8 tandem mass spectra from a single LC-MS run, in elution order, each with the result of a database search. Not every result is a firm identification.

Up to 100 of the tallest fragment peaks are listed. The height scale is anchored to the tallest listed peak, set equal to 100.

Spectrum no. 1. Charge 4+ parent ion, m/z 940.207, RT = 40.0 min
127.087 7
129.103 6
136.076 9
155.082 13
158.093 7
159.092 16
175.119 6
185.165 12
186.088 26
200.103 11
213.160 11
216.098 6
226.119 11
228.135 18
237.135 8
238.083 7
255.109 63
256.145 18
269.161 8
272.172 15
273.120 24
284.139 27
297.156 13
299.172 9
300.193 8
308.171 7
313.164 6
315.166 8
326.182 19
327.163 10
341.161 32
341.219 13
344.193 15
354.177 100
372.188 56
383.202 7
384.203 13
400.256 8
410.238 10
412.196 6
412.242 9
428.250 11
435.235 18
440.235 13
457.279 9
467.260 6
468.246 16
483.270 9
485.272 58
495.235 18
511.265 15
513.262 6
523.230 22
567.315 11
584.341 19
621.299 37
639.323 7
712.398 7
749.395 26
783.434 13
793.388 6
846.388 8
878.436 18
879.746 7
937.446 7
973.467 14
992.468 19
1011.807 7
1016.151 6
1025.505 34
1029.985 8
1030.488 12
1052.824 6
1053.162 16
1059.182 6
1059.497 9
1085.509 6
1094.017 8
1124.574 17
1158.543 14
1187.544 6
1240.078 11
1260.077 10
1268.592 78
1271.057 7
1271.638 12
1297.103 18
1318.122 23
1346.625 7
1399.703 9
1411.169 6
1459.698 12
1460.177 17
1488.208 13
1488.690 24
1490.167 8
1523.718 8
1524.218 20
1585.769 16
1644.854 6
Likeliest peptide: [Carbamidomethyl]-AGSVLVQAGPWVGYEQANC[Carbamidomethyl]KGEQFVFEKGEYPR - 70%
Interpreted peaks: {"127.087": "internal GP-CO", "136.076": "imm(Y)", "155.082": "internal GP", "158.093": "a2", "159.092": "imm(W)", "175.119": "y1", "185.165": "internal VL-CO", "186.088": "b2", "200.103": "internal QA", "213.160": "internal VL", "226.119": "internal AGP", "228.135": "internal VQ", "255.109": "b3-H2O", "256.145": "internal PW-CO", "272.172": "y2", "273.120": "b3", "284.139": "internal PW", "297.156": "internal KGE-H2O", "299.172": "internal VQA", "300.193": "internal SVL", "315.166": "internal KGE", "341.161": "internal GPW", "341.219": "internal LVQ", "344.193": "a4", "354.177": "b4-H2O", "372.188": "b4", "412.196": "internal AGPW", "435.235": "y3", "457.279": "a5", "467.260": "b5-H2O", "485.272": "b5", "513.262": "y8++", "584.341": "b6", "621.299": "y5", "712.398": "b7", "749.395": "y6", "783.434": "b8", "793.388": "y13++", "878.436": "y7", "937.446": "y15++", "973.467": "y24+++", "992.468": "y25+++", "1016.151": "y26+++", "1025.505": "y8", "1029.985": "y17++", "1030.488": "y17++ iso1", "1085.509": "y18-NH3++", "1094.017": "y18++", "1124.574": "y9", "1158.543": "y19++", "1240.078": "y20++", "1260.077": "y21-NH3++", "1268.592": "y21++", "1271.638": "y10", "1318.122": "y22++", "1399.703": "y11", "1411.169": "y23++", "1459.698": "y24++", "1488.208": "y25++", "1523.718": "y26++", "1524.218": "y26++ iso1", "1585.769": "y13"}

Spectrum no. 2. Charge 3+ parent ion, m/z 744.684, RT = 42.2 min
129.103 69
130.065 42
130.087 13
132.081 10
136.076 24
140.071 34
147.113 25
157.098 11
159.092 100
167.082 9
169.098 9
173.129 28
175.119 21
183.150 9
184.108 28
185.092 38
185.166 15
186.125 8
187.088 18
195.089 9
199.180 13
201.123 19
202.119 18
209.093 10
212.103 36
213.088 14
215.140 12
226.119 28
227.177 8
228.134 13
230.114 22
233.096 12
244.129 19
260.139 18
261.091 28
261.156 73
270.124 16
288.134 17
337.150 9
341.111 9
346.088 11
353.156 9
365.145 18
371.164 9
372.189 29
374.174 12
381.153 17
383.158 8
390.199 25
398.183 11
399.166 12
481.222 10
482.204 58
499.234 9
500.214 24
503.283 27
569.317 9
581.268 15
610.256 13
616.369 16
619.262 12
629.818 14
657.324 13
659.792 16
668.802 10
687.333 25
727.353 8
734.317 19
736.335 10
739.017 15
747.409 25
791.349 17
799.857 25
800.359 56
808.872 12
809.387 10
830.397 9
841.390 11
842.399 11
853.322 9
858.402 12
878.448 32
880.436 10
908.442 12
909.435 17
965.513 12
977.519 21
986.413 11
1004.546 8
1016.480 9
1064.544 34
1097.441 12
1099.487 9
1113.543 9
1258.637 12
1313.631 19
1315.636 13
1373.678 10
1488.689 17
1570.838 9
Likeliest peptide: QTWTVQN[Deamidated]N[Deamidated]GHSVMMLLENK - 90%; or QTWTVQ[Deamidated]NN[Deamidated]GHSVMMLLENK - 5%
Calculated mass: 2231.0351 Da
Share of listed intensity explained: 56%
Bonds covered: 15 of 18
Source protein: Carbonic anhydrase 4 (CA4, P22748)
Position in protein: 79-97
Interpreted peaks for the leading candidate: {"129.103": "y1-H2O", "130.087": "y1-NH3", "147.113": "y1", "159.092": "imm(W)", "173.129": "internal TV-CO", "187.088": "y3-NH3++", "195.089": "internal GH", "199.180": "internal LL-CO", "201.123": "internal TV", "202.119": "a2", "212.103": "b2-H2O", "213.088": "b2-NH3", "227.177": "internal LL", "228.134": "internal VQ", "230.114": "b2", "244.129": "y2-NH3", "260.139": "internal TW-CO", "261.156": "y2", "270.124": "internal TW-H2O", "288.134": "internal TW", "372.189": "y3-H2O", "390.199": "y3", "398.183": "b3-H2O", "399.166": "b3-NH3", "499.234": "b4-H2O", "500.214": "b4-NH3", "503.283": "y4", "616.369": "y5", "619.262": "b11-H2O++", "629.818": "y11++", "668.802": "b12-H2O++", "687.333": "y12++", "734.317": "b13-H2O++", "736.335": "y13-NH3++", "739.017": "parent-NH3+++", "747.409": "y6", "800.359": "y14-NH3++", "808.872": "y14++", "841.390": "b7-H2O", "842.399": "b7-H2O iso1", "858.402": "y15++", "878.448": "y7", "977.519": "y8", "1064.544": "y9", "1258.637": "y11", "1488.689": "y13"}

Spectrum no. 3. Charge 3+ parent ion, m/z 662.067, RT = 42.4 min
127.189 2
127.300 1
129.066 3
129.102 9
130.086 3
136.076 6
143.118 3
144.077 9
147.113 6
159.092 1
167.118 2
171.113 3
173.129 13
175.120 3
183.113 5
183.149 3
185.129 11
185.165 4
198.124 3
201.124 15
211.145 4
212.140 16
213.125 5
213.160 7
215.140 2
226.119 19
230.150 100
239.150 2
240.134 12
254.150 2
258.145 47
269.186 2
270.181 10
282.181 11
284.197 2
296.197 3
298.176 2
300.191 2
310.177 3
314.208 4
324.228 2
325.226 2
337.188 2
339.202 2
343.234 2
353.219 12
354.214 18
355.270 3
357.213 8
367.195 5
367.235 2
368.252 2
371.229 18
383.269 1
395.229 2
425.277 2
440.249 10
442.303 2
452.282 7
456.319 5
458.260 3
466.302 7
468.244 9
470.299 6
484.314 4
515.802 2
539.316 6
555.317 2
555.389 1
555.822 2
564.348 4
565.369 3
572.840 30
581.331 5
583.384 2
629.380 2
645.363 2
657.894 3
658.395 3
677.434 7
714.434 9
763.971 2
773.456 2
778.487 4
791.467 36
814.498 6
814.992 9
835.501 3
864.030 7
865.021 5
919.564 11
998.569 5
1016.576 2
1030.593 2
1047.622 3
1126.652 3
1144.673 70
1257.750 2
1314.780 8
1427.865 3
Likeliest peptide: [Carbamidomethyl]-SLVTVLGIPQKPIITGYK - 70%
Interpreted peaks: {"129.102": "y1-H2O", "130.086": "y1-NH3", "136.076": "imm(Y)", "143.118": "internal LG-CO", "147.113": "y1", "171.113": "internal LG", "173.129": "internal VT-CO", "183.113": "internal VT-H2O", "183.149": "internal IP-CO", "185.165": "internal LV-CO", "198.124": "internal PQ-CO", "201.124": "internal VT", "211.145": "internal IP", "213.160": "internal LV", "215.140": "internal IT", "226.119": "internal PQ", "230.150": "a2", "240.134": "b2-H2O", "258.145": "b2", "270.181": "internal VLG", "282.181": "internal VTV-H2O", "284.197": "internal LGI", "296.197": "internal LVT-H2O", "300.191": "internal VTV", "310.177": "y2", "314.208": "internal LVT", "324.228": "internal PII", "339.202": "b3-H2O", "354.214": "internal PQK", "357.213": "b3", "367.195": "y3", "371.229": "internal TVLG", "383.269": "internal VLGI", "425.277": "internal PIIT", "440.249": "b4-H2O", "458.260": "b4", "468.244": "y4", "515.802": "y9-NH3++", "539.316": "b5-H2O", "564.348": "internal PQKPI", "572.840": "y10++", "581.331": "y5", "629.380": "y11++", "645.363": "internal PIITGY", "657.894": "y12++", "658.395": "y12++ iso1", "677.434": "internal PQKPII", "714.434": "y13++", "763.971": "y14++", "773.456": "y7-H2O", "791.467": "y7", "814.498": "y15++", "814.992": "y15++ iso1", "864.030": "y16++", "919.564": "y8", "1030.593": "y9-NH3", "1047.622": "y9", "1126.652": "y10-H2O", "1144.673": "y10", "1257.750": "y11", "1314.780": "y12", "1427.865": "y13"}

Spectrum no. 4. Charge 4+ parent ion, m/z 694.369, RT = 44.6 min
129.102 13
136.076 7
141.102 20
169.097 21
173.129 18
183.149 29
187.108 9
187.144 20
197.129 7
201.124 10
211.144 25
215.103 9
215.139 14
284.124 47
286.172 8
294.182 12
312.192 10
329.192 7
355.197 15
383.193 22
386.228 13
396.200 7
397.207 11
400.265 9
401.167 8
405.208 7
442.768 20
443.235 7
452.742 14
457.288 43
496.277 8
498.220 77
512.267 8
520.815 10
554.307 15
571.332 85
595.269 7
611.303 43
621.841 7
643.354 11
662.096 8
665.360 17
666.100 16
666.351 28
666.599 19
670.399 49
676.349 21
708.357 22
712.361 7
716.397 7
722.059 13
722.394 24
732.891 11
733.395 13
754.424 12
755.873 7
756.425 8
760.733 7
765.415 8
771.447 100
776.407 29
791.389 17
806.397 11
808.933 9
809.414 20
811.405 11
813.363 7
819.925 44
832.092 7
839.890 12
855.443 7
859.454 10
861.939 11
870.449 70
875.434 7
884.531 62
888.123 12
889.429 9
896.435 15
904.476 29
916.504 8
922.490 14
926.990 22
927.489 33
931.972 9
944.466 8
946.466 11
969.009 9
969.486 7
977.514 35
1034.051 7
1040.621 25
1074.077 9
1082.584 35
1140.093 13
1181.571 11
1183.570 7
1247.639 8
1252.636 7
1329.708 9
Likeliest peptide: not identified

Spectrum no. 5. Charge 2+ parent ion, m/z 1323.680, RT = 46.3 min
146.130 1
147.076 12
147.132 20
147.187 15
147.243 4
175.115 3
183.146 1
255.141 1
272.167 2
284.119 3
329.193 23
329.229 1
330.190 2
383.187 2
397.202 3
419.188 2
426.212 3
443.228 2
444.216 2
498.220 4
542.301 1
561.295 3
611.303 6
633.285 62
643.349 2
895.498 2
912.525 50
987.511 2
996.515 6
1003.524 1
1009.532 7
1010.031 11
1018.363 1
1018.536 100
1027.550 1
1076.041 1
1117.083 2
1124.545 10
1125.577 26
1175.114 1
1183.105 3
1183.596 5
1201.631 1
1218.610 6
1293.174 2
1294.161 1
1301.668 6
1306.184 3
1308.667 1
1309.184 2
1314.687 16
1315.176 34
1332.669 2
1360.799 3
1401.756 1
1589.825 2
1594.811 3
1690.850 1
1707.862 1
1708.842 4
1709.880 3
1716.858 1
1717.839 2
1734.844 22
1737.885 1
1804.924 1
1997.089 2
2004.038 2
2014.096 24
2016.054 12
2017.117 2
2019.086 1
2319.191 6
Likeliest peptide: IPADVDPLTITSSLSSDGVLTVNGPR, carrying a sodium ion in place of a proton (+21.982 Da) at an undetermined site - 90%
Source protein: Alpha-crystallin B chain (CRYAB, P02511)
Position in protein: 124-149
Interpreted peaks: {"183.146": "a2", "255.141": "y2-NH3", "272.167": "y2", "329.193": "y3", "397.202": "b4", "426.212": "y4-NH3", "443.228": "y4", "542.301": "y5", "633.285": "b6", "643.349": "y6", "895.498": "y9-NH3", "912.525": "y9", "1009.532": "y10-H2O", "1027.550": "y10", "1076.041": "y21++", "1117.083": "y22-NH3++", "1125.577": "y22++", "1183.105": "y23++", "1183.596": "y12-H2O", "1201.631": "y12", "1218.610": "y24++", "1314.687": "y13", "1315.176": "parent-NH3++", "1332.669": "b13", "1401.756": "y14", "1589.825": "y16", "1716.858": "b17-H2O", "1734.844": "b17", "1997.089": "y20-NH3", "2004.038": "b20", "2014.096": "y20"}

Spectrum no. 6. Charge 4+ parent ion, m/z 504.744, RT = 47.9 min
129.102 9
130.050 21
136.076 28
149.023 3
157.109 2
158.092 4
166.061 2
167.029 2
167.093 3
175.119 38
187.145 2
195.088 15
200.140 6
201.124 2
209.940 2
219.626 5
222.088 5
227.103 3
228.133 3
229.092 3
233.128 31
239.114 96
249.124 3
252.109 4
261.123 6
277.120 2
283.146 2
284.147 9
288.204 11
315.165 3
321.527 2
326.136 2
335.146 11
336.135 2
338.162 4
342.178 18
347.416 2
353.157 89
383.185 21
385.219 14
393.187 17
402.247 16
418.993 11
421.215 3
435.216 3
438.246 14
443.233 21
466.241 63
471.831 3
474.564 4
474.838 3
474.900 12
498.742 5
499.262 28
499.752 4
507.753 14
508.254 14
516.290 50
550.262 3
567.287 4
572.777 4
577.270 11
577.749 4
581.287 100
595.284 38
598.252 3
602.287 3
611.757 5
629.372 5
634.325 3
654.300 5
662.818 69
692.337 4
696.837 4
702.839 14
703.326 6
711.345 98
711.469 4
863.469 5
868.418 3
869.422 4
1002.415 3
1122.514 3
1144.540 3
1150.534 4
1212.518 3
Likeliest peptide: THNLEPYFESFINNLR and a sodium ion in place of a proton (+21.982 Da), position not fixed by the fragments - 90%
Source protein: Keratin, type II cytoskeletal 1 (KRT1, P04264)
Position in protein: 224-239
Interpreted peaks: {"136.076": "imm(Y)", "157.109": "y1-H2O", "158.092": "y1-NH3", "175.119": "y1", "200.140": "internal NL-CO", "227.103": "internal EP", "228.133": "internal NL", "229.092": "internal NN", "233.128": "internal PY-CO", "239.114": "b2", "252.109": "internal HN", "261.123": "internal PY", "288.204": "y2", "335.146": "b3-H2O", "338.162": "b6-NH3++", "342.178": "internal INN", "353.157": "b3", "385.219": "y3-NH3", "402.247": "y3", "438.246": "a4", "466.241": "b4", "499.262": "y4-NH3", "507.753": "y8++", "508.254": "y8++ iso1", "516.290": "y4", "567.287": "a5", "572.777": "y9-NH3++", "577.270": "b5-H2O", "581.287": "y9++", "595.284": "b5", "611.757": "b10-H2O++", "629.372": "y5", "654.300": "y10-NH3++", "662.818": "y10++", "692.337": "b6", "702.839": "y11-NH3++", "711.345": "y11++", "863.469": "y7", "1144.540": "y9-NH3"}

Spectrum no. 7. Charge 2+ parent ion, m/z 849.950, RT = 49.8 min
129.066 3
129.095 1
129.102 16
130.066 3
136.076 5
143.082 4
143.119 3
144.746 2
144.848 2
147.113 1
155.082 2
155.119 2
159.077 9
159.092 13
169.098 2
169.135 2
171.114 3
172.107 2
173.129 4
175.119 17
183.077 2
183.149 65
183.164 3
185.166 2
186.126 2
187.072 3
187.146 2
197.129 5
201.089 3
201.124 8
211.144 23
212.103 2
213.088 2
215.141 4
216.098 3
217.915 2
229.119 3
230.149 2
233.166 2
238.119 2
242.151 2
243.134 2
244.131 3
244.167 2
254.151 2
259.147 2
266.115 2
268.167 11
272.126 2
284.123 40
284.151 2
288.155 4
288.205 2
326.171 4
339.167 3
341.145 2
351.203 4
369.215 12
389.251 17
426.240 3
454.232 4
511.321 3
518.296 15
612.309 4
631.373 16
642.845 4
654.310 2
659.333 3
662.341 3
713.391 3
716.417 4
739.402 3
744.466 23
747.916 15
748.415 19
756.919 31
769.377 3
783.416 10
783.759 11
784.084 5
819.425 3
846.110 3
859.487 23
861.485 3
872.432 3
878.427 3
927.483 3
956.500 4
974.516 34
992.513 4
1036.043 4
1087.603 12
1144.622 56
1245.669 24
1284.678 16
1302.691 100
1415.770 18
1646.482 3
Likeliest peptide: DAPIGTGLDDILETIR - 99%
Calculated mass: 1697.8836 Da
Share of listed intensity explained: 77%
Bonds covered: 14 of 15
Source protein: Phakinin (BFSP2, Q13515)
Position in protein: 261-276
Interpreted peaks: {"143.119": "internal IG-CO", "159.077": "a2", "169.098": "internal AP", "171.114": "internal IG", "175.119": "y1", "183.149": "internal PI-CO", "187.072": "b2", "187.146": "internal TI-CO", "197.129": "internal TI-H2O", "201.124": "internal LD-CO", "211.144": "internal PI", "215.141": "internal TI", "216.098": "internal GTG", "229.119": "internal LD", "243.134": "internal LE", "266.115": "b3-H2O", "268.167": "internal PIG", "284.123": "b3", "288.205": "y2", "369.215": "internal PIGT", "389.251": "y3", "454.232": "b5", "518.296": "y4", "612.309": "b7", "631.373": "y5", "642.845": "y12-H2O++", "744.466": "y6", "747.916": "y14-H2O++", "748.415": "y14-NH3++", "756.919": "y14++", "859.487": "y7", "956.500": "y8-H2O", "974.516": "y8", "1087.603": "y9", "1144.622": "y10", "1245.669": "y11", "1284.678": "y12-H2O", "1302.691": "y12", "1415.770": "y13"}

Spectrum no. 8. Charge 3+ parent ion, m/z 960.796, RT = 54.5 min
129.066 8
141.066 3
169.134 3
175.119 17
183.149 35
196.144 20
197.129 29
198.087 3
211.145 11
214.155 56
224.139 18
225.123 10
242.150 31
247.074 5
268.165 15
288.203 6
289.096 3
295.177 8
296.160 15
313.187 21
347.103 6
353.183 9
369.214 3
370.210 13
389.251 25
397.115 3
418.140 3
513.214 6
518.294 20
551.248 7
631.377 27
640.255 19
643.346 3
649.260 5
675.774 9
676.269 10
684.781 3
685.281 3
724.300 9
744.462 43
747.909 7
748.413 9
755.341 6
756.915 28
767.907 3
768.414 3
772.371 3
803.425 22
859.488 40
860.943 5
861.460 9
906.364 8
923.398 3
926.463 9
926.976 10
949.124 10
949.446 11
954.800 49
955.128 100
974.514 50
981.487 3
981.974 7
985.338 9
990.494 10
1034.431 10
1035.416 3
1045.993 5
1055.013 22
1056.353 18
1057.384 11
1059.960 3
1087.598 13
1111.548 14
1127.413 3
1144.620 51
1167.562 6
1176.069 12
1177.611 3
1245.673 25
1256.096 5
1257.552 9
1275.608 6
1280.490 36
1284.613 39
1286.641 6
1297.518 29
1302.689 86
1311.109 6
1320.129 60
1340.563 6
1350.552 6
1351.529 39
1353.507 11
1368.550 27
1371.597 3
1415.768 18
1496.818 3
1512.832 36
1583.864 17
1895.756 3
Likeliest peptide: QLAGC[Carbamidomethyl]ELEQMDAPIGTGLDDILETIR and a sodium ion in place of a proton (+21.982 Da), position not fixed by the fragments - 90%
Source protein: Phakinin (BFSP2, Q13515)
Position in protein: 251-276
Interpreted peaks: {"129.066": "internal AG", "175.119": "y1", "183.149": "internal PI-CO", "211.145": "internal PI", "214.155": "a2", "224.139": "b2-H2O", "225.123": "b2-NH3", "242.150": "b2", "268.165": "internal PIG", "288.203": "y2", "289.096": "internal AGC[Carbamidomethyl]", "295.177": "b3-H2O", "296.160": "b3-NH3", "313.187": "b3", "347.103": "internal GC[Carbamidomethyl]E", "353.183": "b4-NH3", "369.214": "internal PIGT", "370.210": "b4", "389.251": "y3", "397.115": "internal QMD[Cation:Na]", "418.140": "internal AGC[Carbamidomethyl]E", "513.214": "b5-NH3", "518.294": "y4", "631.377": "y5", "744.462": "y6", "747.909": "y14-H2O++", "748.413": "y14-NH3++", "755.341": "b7-NH3", "756.915": "y14++", "772.371": "b7", "859.488": "y7", "860.943": "y16++", "926.463": "y17++", "954.800": "parent-H2O+++", "955.128": "parent-NH3+++", "974.514": "y8", "981.487": "y18-H2O++", "981.974": "y18-NH3++", "990.494": "y18++", "1045.993": "y19-H2O++", "1055.013": "y19++", "1087.598": "y9", "1111.548": "y20++", "1144.620": "y10", "1167.562": "y21-NH3++", "1176.069": "y21++", "1245.673": "y11", "1256.096": "y22++", "1275.608": "y23-H2O++", "1280.490": "b11-NH3", "1284.613": "y23++", "1297.518": "b11", "1302.689": "y12", "1311.109": "y24-H2O++", "1320.129": "y24++", "1340.563": "a12", "1350.552": "b12-H2O", "1351.529": "b12-NH3", "1368.550": "b12", "1415.768": "y13", "1512.832": "y14", "1583.864": "y15"}

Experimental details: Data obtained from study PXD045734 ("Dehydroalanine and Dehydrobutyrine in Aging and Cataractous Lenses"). The sample was obtained from Homo sapiens. Conditions of this sample: material: lens fiber cells; extract: urea-insoluble fraction. Enzymatic digestion was performed using trypsin. Instrument = Q Exactive; fragmentation = HCD.